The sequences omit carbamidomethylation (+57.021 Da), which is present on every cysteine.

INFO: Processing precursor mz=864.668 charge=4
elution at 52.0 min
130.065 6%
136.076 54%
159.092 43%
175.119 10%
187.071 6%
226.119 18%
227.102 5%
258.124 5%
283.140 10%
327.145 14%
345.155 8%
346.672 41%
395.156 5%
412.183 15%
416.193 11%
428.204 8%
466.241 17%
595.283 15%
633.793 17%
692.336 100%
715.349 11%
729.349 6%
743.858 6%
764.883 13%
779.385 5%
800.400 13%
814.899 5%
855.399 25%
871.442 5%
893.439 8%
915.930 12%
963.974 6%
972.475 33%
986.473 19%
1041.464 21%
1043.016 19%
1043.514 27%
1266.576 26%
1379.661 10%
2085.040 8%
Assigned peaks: immonium Y = 136.076 | immonium W = 159.092 | y1 = 175.119 | internal GE = 187.071 | internal PQ = 226.119 | internal PE = 227.102 | internal WA = 258.124 | internal PQG = 283.140 | internal GTW-H2O = 327.145 | internal GTW = 345.155 | y5^2 = 346.672 | internal PQGE = 412.183 | internal GTWA = 416.193 | y6^2 = 428.204 | y3 = 466.241 | y4 = 595.283 | y10^2 = 633.793 | y5 = 692.336 | y6 = 855.399 | y8 = 1041.464 | y10 = 1266.576 | y11 = 1379.661
Possible identities:
  GGTWAVYERPNFAGYMYILPQGEYPEYQR [very likely, 90%]
Molecular formula: C161H223N39O45S; Share of listed intensity explained: 70%; Bonds covered: 8 of 28; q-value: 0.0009; Protein: Gamma-crystallin S (CRYGS, P22914); Location: 44-72; Taxon: Homo sapiens; Termini: one end was not made by the enzyme; Residues the ladder does not order: G1-I18, P20-Q21, G22-E23, Y27-Q28

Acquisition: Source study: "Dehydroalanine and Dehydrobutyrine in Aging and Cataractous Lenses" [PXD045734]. The sample is from Homo sapiens. Protease: trypsin. Data were collected with HCD fragmentation on Q Exactive.